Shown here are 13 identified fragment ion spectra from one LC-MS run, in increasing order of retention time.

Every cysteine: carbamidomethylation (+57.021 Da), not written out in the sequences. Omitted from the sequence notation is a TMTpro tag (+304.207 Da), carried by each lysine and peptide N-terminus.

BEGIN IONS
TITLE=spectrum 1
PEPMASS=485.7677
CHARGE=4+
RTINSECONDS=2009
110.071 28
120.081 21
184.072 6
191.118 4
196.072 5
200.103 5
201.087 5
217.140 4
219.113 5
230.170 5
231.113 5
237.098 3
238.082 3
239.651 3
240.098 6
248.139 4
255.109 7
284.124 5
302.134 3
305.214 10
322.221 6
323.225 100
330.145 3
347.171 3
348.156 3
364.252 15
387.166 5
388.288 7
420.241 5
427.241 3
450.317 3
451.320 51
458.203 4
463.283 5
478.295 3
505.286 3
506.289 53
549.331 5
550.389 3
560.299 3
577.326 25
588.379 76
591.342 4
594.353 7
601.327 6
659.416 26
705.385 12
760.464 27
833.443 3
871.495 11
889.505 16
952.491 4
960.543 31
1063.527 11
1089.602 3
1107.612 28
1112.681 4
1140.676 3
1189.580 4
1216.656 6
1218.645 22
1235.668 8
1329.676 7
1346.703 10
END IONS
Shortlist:
1) NSAQQFAETAHK 99%
Molecular formula: C72[13C]14H136N20[15N]4O26; Error: +0.4 ppm; Cleavages seen: 10 of 11; Neutral mass: 1939.042 Da
Matched peaks: 110.071 [imm. H] | 120.081 [imm. F] | 191.118 [int FA-28] | 200.103 [int AQ] | 201.087 [int AE] | 219.113 [int FA] | 284.124 [int AET-18] | 302.134 [int AET] | 305.214 [cleaved tag] | 330.145 [int FAE-18] | 347.171 [int QFA] | 348.156 [int FAE] | 451.320 [y1] | 478.295 [a2] | 506.289 [b2] | 549.331 [a3] | 560.299 [b3-17] | 577.326 [b3] | 588.379 [y2] | 659.416 [y3] | 705.385 [b4] | 760.464 [y4] | 833.443 [b5] | 871.495 [y5-18] | 889.505 [y5] | 960.543 [y6] | 1089.602 [y7-18] | 1107.612 [y7] | 1218.645 [y8-17] | 1235.668 [y8] | 1346.703 [y9-17]

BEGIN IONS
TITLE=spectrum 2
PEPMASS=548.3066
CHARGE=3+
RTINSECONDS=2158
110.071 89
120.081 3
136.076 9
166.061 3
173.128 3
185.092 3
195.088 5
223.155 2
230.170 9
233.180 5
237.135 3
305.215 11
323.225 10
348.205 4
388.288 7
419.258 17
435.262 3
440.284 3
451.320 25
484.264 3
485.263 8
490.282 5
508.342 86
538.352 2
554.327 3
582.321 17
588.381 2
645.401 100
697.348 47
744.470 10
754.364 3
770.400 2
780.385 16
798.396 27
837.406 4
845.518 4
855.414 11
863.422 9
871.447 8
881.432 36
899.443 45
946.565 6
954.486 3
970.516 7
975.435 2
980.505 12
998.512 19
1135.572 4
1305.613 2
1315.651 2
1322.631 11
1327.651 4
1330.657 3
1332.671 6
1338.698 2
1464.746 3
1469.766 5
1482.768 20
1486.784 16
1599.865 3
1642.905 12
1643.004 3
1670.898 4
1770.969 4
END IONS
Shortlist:
1) NYDTTVHGK 99%
Molecular formula: C60[13C]14H117N15[15N]4O22; Error: +0.5 ppm; Cleavages seen: 8 of 8; Neutral mass: 1641.898 Da
Matched peaks: 110.071 [imm. H] | 136.076 [imm. Y] | 195.088 [int HG] | 237.135 [int VH] | 305.215 [cleaved tag] | 419.258 [b1] | 451.320 [y1] | 508.342 [y2] | 554.327 [a2] | 582.321 [b2] | 645.401 [y3] | 697.348 [b3] | 744.470 [y4] | 770.400 [a4] | 780.385 [b4-18] | 798.396 [b4] | 845.518 [y5] | 871.447 [a5] | 881.432 [b5-18] | 899.443 [b5] | 946.565 [y6] | 970.516 [a6] | 980.505 [b6-18] | 998.512 [b6] | 1135.572 [b7] | 1642.905 [p]

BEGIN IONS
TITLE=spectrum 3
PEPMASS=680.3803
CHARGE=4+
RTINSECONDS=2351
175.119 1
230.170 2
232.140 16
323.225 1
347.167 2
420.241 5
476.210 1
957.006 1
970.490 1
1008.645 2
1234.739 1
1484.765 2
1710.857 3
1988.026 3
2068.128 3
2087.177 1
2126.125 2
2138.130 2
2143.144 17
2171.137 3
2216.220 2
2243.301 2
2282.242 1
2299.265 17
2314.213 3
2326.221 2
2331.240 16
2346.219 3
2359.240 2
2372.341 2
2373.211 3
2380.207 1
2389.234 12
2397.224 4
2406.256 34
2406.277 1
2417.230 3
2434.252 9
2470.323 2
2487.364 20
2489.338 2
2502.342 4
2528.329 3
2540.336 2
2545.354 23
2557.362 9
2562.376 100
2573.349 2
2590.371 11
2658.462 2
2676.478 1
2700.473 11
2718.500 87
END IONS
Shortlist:
1) DKRPEGYNLKEEDGR 99%
Molecular formula: C99[13C]21H195N27[15N]6O37; Error: +0.1 ppm; Cleavages seen: 7 of 14; Neutral mass: 2717.492 Da
Matched peaks: 175.119 [y1] | 232.140 [y2] | 347.167 [y3] | 420.241 [b1] | 476.210 [y4] | 1008.645 [b3] | 1234.739 [b5] | 1484.765 [y10] | 1710.857 [y12] | 2243.301 [b11] | 2282.242 [y14-17] | 2299.265 [y14] | 2372.341 [b12] | 2470.323 [b13-17] | 2487.364 [b13] | 2718.500 [p]

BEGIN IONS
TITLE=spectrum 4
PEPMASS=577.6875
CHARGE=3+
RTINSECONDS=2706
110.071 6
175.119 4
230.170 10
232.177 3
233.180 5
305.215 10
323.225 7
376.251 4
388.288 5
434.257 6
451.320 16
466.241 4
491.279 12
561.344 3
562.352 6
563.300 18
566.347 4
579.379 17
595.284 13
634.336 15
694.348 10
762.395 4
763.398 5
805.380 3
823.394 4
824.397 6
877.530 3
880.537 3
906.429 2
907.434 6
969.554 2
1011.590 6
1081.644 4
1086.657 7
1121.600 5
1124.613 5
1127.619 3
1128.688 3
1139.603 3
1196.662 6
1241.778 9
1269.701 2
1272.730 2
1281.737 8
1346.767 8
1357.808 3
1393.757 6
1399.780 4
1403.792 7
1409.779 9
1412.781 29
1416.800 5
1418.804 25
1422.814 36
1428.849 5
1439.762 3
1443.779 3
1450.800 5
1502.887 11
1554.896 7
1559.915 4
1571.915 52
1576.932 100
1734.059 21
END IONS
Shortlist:
1) ADIKEDK 90%
Molecular formula: C58[13C]21H134N12[15N]6O23; Error: +0.6 ppm; Cleavages seen: 4 of 6; Neutral mass: 1730.041 Da
Matched peaks: 305.215 [cleaved tag] | 376.251 [b1] | 451.320 [y1] | 491.279 [b2] | 566.347 [y2]

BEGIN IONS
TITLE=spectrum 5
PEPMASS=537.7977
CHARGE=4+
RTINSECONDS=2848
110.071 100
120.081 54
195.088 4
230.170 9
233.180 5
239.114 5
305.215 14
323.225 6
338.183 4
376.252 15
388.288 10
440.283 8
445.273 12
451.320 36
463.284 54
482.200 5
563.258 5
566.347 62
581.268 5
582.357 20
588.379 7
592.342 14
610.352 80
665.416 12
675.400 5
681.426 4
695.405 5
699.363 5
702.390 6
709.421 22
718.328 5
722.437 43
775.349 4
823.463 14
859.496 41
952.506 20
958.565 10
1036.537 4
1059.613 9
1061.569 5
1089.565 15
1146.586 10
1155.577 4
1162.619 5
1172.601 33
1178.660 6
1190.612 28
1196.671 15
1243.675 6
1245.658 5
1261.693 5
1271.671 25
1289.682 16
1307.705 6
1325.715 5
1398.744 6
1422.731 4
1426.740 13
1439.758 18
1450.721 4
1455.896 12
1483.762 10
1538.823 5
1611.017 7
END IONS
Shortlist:
1) ASFVNEHTVHGVDK 99%
Molecular formula: C83[13C]14H152N22[15N]4O28; Error: -0.2 ppm; Cleavages seen: 13 of 13; Neutral mass: 2147.162 Da
Matched peaks: 110.071 [imm. H] | 120.081 [imm. F] | 195.088 [int HG] | 239.114 [int HT] | 305.215 [cleaved tag] | 338.183 [int HTV] | 376.252 [b1] | 445.273 [b2-18] | 451.320 [y1] | 463.284 [b2] | 482.200 [int NEHT] | 566.347 [y2] | 582.357 [a3] | 592.342 [b3-18] | 610.352 [b3] | 665.416 [y3] | 681.426 [a4] | 709.421 [b4] | 722.437 [y4] | 823.463 [b5] | 859.496 [y5] | 952.506 [b6] | 958.565 [y6] | 1059.613 [y7] | 1061.569 [a7] | 1089.565 [b7] | 1162.619 [a8] | 1172.601 [b8-18] | 1178.660 [y8-18] | 1190.612 [b8] | 1196.671 [y8] | 1261.693 [a9] | 1271.671 [b9-18] | 1289.682 [b9] | 1307.705 [y9-18] | 1325.715 [y9] | 1398.744 [a10] | 1422.731 [y10-17] | 1426.740 [b10] | 1439.758 [y10] | 1483.762 [b11] | 1538.823 [y11]

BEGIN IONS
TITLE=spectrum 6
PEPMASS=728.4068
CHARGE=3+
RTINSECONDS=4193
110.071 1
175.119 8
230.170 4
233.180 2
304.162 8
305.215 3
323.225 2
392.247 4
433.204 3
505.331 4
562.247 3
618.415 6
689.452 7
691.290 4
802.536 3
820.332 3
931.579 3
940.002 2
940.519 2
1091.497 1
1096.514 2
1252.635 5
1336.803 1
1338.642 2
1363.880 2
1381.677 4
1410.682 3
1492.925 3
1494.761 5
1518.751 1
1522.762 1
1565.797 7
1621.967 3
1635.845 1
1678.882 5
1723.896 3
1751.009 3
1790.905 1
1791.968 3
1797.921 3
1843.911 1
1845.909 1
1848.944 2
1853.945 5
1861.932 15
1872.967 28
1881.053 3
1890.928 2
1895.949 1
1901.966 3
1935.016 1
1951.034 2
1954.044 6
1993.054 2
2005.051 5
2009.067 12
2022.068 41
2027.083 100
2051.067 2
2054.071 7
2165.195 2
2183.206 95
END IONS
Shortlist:
1) SLLALEKEEEEER 99%
Molecular formula: C82[13C]14H161N19[15N]4O33; Error: +0.3 ppm; Cleavages seen: 12 of 12; Neutral mass: 2182.199 Da
Matched peaks: 175.119 [y1] | 304.162 [y2] | 305.215 [cleaved tag] | 392.247 [b1] | 433.204 [y3] | 505.331 [b2] | 562.247 [y4] | 618.415 [b3] | 689.452 [b4] | 691.290 [y5] | 802.536 [b5] | 820.332 [y6] | 931.579 [b6] | 1252.635 [y7] | 1363.880 [b7] | 1381.677 [y8] | 1492.925 [b8] | 1494.761 [y9] | 1565.797 [y10] | 1621.967 [b9] | 1678.882 [y11] | 1751.009 [b10] | 1791.968 [y12] | 2183.206 [p]

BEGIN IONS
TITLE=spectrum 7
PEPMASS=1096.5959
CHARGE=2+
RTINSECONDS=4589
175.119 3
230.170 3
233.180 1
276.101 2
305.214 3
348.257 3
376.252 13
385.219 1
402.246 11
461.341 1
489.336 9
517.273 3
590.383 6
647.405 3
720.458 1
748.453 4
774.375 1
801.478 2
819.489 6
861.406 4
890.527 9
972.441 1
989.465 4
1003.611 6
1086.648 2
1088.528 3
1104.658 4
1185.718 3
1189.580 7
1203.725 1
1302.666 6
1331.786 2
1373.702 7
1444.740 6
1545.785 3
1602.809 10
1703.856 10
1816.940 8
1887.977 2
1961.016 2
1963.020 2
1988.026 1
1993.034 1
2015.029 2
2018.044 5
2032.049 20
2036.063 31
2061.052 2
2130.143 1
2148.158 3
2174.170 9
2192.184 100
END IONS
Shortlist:
1) ALTGTAALTVQSQEDNLR 99%
Molecular formula: C86[13C]7H159N25[15N]2O33; Error: +0.2 ppm; Cleavages seen: 15 of 17; Neutral mass: 2191.177 Da
Matched peaks: 175.119 [y1] | 305.214 [cleaved tag] | 348.257 [a1] | 376.252 [b1] | 385.219 [y3-17] | 402.246 [y3] | 461.341 [a2] | 489.336 [b2] | 517.273 [y4] | 590.383 [b3] | 647.405 [b4] | 720.458 [a5] | 748.453 [b5] | 774.375 [y6] | 801.478 [b6-18] | 819.489 [b6] | 861.406 [y7] | 890.527 [b7] | 972.441 [y8-17] | 989.465 [y8] | 1003.611 [b8] | 1086.648 [b9-18] | 1088.528 [y9] | 1104.658 [b9] | 1185.718 [b10-18] | 1189.580 [y10] | 1203.725 [b10] | 1302.666 [y11] | 1331.786 [b11] | 1373.702 [y12] | 1444.740 [y13] | 1545.785 [y14] | 1602.809 [y15] | 1703.856 [y16] | 1816.940 [y17] | 1887.977 [b16-17] | 2192.184 [p]

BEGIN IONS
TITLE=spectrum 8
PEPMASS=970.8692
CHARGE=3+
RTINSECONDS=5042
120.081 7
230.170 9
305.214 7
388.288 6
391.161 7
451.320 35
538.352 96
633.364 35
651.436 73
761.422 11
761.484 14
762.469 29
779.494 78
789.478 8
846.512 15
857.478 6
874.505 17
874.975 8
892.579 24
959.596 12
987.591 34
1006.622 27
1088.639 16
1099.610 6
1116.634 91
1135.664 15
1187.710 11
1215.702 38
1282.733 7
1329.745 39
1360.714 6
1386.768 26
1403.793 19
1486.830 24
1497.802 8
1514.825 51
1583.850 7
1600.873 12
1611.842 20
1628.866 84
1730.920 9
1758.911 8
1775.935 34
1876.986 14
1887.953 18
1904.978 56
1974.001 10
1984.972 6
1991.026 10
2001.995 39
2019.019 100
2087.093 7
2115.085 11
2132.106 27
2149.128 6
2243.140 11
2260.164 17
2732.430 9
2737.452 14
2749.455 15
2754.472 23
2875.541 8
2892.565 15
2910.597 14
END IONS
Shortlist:
1) RGDQILEVNGQNFENIQLSK 99%
Molecular formula: C114[13C]14H210N32[15N]4O40; Error: +0.1 ppm; Cleavages seen: 17 of 19; Neutral mass: 2909.586 Da
Matched peaks: 120.081 [imm. F] | 305.214 [cleaved tag] | 391.161 [int NFE] | 451.320 [y1] | 538.352 [y2] | 633.364 [b3] | 651.436 [y3] | 761.422 [b4] | 761.484 [y4-18] | 762.469 [y4-17] | 779.494 [y4] | 846.512 [a5] | 857.478 [b5-17] | 874.505 [b5] | 892.579 [y5] | 959.596 [a6] | 987.591 [b6] | 1006.622 [y6] | 1088.639 [a7] | 1099.610 [b7-17] | 1116.634 [b7] | 1135.664 [y7] | 1187.710 [a8] | 1215.702 [b8] | 1282.733 [y8] | 1329.745 [b9] | 1386.768 [b10] | 1486.830 [a11] | 1497.802 [b11-17] | 1514.825 [b11] | 1600.873 [a12] | 1611.842 [b12-17] | 1628.866 [b12] | 1758.911 [b13-17] | 1775.935 [b13] | 1876.986 [a14] | 1887.953 [b14-17] | 1904.978 [b14] | 1991.026 [a15] | 2001.995 [b15-17] | 2019.019 [b15] | 2115.085 [b16-17] | 2132.106 [b16] | 2243.140 [b17-17] | 2260.164 [b17] | 2910.597 [p]

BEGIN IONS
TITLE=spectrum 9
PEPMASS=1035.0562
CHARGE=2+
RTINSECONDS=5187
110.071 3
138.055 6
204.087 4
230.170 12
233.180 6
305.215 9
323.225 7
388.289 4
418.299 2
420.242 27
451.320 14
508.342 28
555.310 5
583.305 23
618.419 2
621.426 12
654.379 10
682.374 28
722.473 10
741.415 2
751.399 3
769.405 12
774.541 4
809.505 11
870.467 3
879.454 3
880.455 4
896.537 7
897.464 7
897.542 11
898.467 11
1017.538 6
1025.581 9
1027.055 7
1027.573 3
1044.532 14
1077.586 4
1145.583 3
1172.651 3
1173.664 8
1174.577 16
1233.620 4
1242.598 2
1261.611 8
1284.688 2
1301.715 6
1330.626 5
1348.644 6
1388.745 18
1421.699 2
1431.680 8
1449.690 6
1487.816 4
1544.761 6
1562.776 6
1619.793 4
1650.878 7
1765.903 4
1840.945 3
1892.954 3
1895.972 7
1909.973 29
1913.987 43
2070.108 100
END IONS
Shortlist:
1) DYVSQFESSTLGK 99%
Molecular formula: C80[13C]14H147N17[15N]4O30; Error: +0.2 ppm; Cleavages seen: 12 of 12; Neutral mass: 2068.098 Da
Matched peaks: 305.215 [cleaved tag] | 420.242 [b1] | 451.320 [y1] | 508.342 [y2] | 555.310 [a2] | 583.305 [b2] | 621.426 [y3] | 654.379 [a3] | 682.374 [b3] | 722.473 [y4] | 741.415 [a4] | 751.399 [b4-18] | 769.405 [b4] | 809.505 [y5] | 879.454 [b5-18] | 896.537 [y6] | 897.464 [b5] | 1025.581 [y7] | 1044.532 [b6] | 1172.651 [y8] | 1242.598 [b8-18]

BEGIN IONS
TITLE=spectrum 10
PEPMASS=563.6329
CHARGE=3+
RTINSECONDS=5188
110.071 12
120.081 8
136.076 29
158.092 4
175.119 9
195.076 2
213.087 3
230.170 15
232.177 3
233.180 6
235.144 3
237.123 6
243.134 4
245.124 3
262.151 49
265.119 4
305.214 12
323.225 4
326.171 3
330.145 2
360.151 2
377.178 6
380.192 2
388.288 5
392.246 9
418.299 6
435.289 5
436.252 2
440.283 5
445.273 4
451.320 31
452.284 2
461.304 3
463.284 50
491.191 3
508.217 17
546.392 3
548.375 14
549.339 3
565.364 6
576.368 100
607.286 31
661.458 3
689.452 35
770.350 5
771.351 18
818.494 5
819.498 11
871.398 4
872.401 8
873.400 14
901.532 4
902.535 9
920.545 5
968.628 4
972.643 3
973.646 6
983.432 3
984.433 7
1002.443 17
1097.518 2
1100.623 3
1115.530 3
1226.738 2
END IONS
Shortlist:
1) SAIIETYVMDSR 99%
Molecular formula: C67[13C]7H122N16[15N]2O24S; Error: -0.4 ppm; Cleavages seen: 11 of 11; Neutral mass: 1687.877 Da
Matched peaks: 136.076 [imm. Y] | 158.092 [y1-17] | 175.119 [y1] | 237.123 [int TY-28] | 243.134 [int IE] | 245.124 [y2-17] | 262.151 [y2] | 265.119 [int TY] | 305.214 [cleaved tag] | 360.151 [y3-17] | 377.178 [y3] | 392.246 [b1] | 435.289 [a2] | 445.273 [b2-18] | 463.284 [b2] | 491.191 [y4-17] | 508.217 [y4] | 548.375 [a3] | 576.368 [b3] | 607.286 [y5] | 661.458 [a4] | 689.452 [b4] | 770.350 [y6] | 818.494 [b5] | 871.398 [y7] | 901.532 [b6-18]

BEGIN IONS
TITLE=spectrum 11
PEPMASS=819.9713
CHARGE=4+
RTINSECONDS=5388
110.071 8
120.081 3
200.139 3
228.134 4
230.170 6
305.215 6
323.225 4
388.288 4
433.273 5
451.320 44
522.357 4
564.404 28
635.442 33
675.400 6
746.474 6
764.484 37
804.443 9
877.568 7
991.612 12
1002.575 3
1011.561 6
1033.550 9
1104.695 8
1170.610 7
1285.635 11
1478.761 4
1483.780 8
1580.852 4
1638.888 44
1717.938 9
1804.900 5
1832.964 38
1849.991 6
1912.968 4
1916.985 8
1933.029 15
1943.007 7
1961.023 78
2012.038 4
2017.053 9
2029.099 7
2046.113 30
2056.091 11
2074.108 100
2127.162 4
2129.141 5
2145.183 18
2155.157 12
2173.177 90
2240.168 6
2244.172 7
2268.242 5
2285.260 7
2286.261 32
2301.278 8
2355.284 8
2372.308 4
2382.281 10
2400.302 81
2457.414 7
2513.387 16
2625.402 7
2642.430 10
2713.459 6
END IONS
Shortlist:
1) QLEETQHDKDQLVLNIEALK 99%
Molecular formula: C126[13C]21H245N31[15N]6O45; Error: +0.4 ppm; Cleavages seen: 17 of 19; Neutral mass: 3275.856 Da
Matched peaks: 110.071 [imm. H] | 200.139 [int LN-28] | 228.134 [int LN] | 305.215 [cleaved tag] | 433.273 [b1] | 451.320 [y1] | 564.404 [y2] | 635.442 [y3] | 675.400 [b3] | 746.474 [y4-18] | 764.484 [y4] | 804.443 [b4] | 877.568 [y5] | 991.612 [y6] | 1033.550 [b6] | 1104.695 [y7] | 1170.610 [b7] | 1285.635 [b8] | 1717.938 [b9] | 1832.964 [b10] | 1933.029 [a11] | 1943.007 [b11-18] | 1961.023 [b11] | 2046.113 [a12] | 2056.091 [b12-18] | 2074.108 [b12] | 2145.183 [a13] | 2155.157 [b13-18] | 2173.177 [b13] | 2268.242 [b14-18] | 2286.261 [b14] | 2372.308 [a15] | 2382.281 [b15-18] | 2400.302 [b15] | 2513.387 [b16] | 2625.402 [b17-17] | 2642.430 [b17] | 2713.459 [b18]

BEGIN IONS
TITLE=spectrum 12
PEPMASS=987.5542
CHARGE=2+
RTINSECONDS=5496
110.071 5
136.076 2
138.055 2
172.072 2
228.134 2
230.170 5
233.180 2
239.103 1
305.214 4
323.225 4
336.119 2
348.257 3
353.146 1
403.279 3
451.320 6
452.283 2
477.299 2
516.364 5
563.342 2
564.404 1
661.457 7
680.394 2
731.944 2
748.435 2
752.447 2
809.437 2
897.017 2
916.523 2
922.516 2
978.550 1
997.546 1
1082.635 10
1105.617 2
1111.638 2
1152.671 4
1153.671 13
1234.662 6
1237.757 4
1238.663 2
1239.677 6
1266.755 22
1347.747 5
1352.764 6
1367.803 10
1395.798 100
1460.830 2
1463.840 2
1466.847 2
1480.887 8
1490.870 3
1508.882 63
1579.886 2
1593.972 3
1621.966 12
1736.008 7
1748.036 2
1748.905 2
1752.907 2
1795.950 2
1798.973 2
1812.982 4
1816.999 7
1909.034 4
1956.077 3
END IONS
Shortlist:
1) FIDEINSVTAEK 90%
Molecular formula: C76[13C]14H146N16[15N]4O28; Error: -1.4 ppm; Cleavages seen: 6 of 11; Neutral mass: 1973.094 Da
Matched peaks: 305.214 [cleaved tag] | 451.320 [y1] | 452.283 [b1] | 563.342 [y2-17] | 680.394 [b3] | 752.447 [y4] | 809.437 [b4] | 922.516 [b5] | 978.550 [p-18^2+]

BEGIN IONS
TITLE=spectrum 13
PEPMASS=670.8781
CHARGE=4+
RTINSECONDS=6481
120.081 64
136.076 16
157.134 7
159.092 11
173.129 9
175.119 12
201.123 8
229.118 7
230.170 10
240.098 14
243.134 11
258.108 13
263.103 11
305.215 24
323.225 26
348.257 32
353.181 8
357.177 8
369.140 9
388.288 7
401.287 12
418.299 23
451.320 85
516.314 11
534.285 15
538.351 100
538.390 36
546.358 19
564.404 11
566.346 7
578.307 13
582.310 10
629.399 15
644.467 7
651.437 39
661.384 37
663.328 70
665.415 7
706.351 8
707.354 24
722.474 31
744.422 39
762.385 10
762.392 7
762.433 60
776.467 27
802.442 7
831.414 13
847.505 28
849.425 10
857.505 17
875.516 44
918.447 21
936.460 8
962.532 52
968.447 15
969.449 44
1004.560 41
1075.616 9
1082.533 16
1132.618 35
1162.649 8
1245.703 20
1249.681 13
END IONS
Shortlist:
1) LQDTLEQIEEQLDVALSK 99%
Molecular formula: C105[13C]14H200N24[15N]4O40; Error: +0.2 ppm; Cleavages seen: 12 of 17; Neutral mass: 2679.483 Da
Matched peaks: 173.129 [int LS-28] | 201.123 [int LS] | 229.118 [int LD] | 240.098 [int EQ-18] | 243.134 [int LE] | 258.108 [int EQ] | 305.215 [cleaved tag] | 357.177 [int QLD] | 418.299 [b1] | 451.320 [y1] | 538.351 [y2] | 546.358 [b2] | 651.437 [y3] | 661.384 [b3] | 722.474 [y4] | 744.422 [b4-18] | 762.433 [b4] | 857.505 [b5-18] | 875.516 [b5] | 1004.560 [b6] | 1132.618 [b7] | 1245.703 [b8]

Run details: The analysed material came from Rattus norvegicus. Sample conditions: material: hippocampus; time: young adult (8 weeks old at start); tmt mix: ethanol gavage and water gavage rats; fraction: 1. Digestion protease: trypsin. Acquisition instrument: Q Exactive HF.